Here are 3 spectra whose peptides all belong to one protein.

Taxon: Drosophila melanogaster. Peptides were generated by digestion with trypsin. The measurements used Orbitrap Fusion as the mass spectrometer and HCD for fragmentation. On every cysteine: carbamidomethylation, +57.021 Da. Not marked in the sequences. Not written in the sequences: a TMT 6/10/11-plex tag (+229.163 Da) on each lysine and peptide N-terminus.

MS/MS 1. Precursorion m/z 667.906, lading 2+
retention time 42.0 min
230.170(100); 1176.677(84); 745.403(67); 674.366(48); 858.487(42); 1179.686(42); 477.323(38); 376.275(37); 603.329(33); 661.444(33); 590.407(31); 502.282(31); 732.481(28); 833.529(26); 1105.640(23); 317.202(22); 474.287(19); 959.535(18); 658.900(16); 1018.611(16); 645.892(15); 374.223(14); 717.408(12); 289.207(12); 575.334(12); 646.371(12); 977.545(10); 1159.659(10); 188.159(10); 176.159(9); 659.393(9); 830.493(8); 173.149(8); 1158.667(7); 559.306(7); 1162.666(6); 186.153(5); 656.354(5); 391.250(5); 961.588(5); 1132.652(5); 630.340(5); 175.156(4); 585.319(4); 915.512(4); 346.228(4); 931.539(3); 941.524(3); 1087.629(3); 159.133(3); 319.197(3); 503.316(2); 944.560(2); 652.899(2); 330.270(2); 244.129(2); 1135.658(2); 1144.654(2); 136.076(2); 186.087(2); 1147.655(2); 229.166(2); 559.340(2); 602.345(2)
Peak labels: 376.275 (y1), 477.323 (y2), 590.407 (y3), 661.444 (y4), 732.481 (y5), 833.529 (y6), 961.588 (y7), 1018.611 (y8), 317.202 (b1), 374.223 (b2), 502.282 (b3), 603.329 (b4), 674.366 (b5), 745.403 (b6), 858.487 (b7), 959.535 (b8), 944.560 (y7-NH3), 585.319 (b4-H2O), 656.354 (b5-H2O), 941.524 (b8-H2O), 289.207 (a1), 346.228 (a2), 474.287 (a3), 575.334 (a4), 646.371 (a5), 717.408 (a6), 830.493 (a7), 931.539 (a8), 658.900 (p-H2O 2+), 659.393 (p-NH3 2+), 186.087 (internal GQ), 244.129 (internal TAA), 230.170 (whole tag)
Rank 1: SGQTAALTK, probability 99%

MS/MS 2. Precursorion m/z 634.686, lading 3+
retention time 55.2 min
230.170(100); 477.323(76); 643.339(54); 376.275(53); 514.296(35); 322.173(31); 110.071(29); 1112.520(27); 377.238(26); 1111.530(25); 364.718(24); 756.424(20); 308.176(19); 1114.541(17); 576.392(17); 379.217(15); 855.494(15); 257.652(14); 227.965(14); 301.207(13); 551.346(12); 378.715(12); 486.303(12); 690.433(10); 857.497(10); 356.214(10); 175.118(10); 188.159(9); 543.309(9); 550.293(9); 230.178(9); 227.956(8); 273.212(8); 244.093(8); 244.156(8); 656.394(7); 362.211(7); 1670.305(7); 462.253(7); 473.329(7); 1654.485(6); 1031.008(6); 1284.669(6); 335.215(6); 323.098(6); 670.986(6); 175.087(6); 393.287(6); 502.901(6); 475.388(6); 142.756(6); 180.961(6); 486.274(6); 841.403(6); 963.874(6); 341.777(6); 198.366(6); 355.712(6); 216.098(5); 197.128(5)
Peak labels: 376.275 (y1), 477.323 (y2), 576.392 (y3), 690.433 (y4), 377.238 (b1), 514.296 (b2), 257.652 (b2 2+), 643.339 (b3), 322.173 (b3 2+), 756.424 (b4), 378.715 (b4 2+), 855.494 (b5), 486.303 (a2), 216.098 (internal NE-CO), 244.093 (internal NE), 110.071 (imm(H)), 230.170 (whole tag)
Rank 1: FHEIVNENNVTK, probability 99%

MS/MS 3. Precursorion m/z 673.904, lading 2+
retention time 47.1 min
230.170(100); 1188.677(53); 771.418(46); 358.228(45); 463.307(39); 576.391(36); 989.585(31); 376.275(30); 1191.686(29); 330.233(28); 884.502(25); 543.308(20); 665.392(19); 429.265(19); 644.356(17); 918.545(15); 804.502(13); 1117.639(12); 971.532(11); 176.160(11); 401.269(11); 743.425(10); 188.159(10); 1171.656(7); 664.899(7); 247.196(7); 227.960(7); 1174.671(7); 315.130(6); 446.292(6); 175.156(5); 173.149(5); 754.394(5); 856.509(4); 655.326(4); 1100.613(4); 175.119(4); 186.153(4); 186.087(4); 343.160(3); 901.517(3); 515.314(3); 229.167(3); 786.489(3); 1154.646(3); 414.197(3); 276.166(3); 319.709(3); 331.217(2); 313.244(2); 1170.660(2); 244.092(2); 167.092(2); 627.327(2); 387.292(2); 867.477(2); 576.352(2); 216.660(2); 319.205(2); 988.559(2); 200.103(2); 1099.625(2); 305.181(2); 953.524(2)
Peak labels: 376.275 (y1), 463.307 (y2), 576.391 (y3), 804.502 (y5), 918.545 (y6), 989.585 (y7), 358.228 (b1), 429.265 (b2), 543.308 (b3), 771.418 (b5), 884.502 (b6), 971.532 (b7), 786.489 (y5-H2O), 901.517 (y6-NH3), 655.326 (b4-NH3), 754.394 (b5-NH3), 867.477 (b6-NH3), 953.524 (b7-H2O), 330.233 (a1), 401.269 (a2), 515.314 (a3), 743.425 (a5), 856.509 (a6), 664.899 (p-H2O 2+), 665.392 (p-NH3 2+), 186.087 (internal AN), 244.092 (internal NE), 315.130 (internal ANE), 343.160 (internal NEV), 414.197 (internal ANEV), 230.170 (whole tag)
Rank 1: QANEVLSK, probability 99%

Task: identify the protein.
Ribosomal L1 domain-containing protein CG13096 (CG13096, Q9VLK2).

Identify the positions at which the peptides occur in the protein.
SGQTAALTK (173-181), FHEIVNENNVTK (265-276), QANEVLSK (538-545).

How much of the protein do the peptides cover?
They cover 4% of the protein, 29 of its 681 residues.